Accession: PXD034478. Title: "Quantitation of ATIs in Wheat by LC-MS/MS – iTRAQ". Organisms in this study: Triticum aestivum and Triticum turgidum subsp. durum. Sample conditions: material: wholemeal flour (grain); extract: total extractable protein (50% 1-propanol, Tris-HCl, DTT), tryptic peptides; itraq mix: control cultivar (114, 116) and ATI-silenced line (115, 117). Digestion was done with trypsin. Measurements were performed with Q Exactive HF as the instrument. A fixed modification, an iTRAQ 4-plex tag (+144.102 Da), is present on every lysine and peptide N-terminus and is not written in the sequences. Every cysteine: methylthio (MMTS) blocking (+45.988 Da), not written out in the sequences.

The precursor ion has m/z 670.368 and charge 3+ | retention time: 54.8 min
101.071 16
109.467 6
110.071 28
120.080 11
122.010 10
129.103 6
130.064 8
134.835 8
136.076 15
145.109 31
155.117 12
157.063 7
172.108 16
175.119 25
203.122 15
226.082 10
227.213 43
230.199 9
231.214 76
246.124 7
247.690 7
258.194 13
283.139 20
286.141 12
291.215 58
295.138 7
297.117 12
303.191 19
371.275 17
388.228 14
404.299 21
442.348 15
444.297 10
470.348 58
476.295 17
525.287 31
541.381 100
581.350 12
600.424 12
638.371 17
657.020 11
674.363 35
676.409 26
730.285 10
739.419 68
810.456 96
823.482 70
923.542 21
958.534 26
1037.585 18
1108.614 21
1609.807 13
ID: LLVAPGQCNLATIHNVR
Estimated confidence: 99%
Close rivals: none found
PTMs: only the fixed ones
Chemical formula: C84[13C]3H149N26[15N]O23S2
Theoretical neutral mass: 2008.0832 Da
Intensity explained: 48%
Bond coverage: 12 of 16
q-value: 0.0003
Observed mass: 2008.082 Da
Annotated peaks: y1 175.12, y3 388.23, y4 525.29, y5 638.37, y6 739.42, y7 810.46, y8 923.54, y9 1037.59, b1 258.19, b2 371.28, b3 470.35, b4 541.38, a1 230.20, a3 442.35, internal PGQ 283.14, imm(Q) 101.07, imm(H) 110.07, intact tag 145.11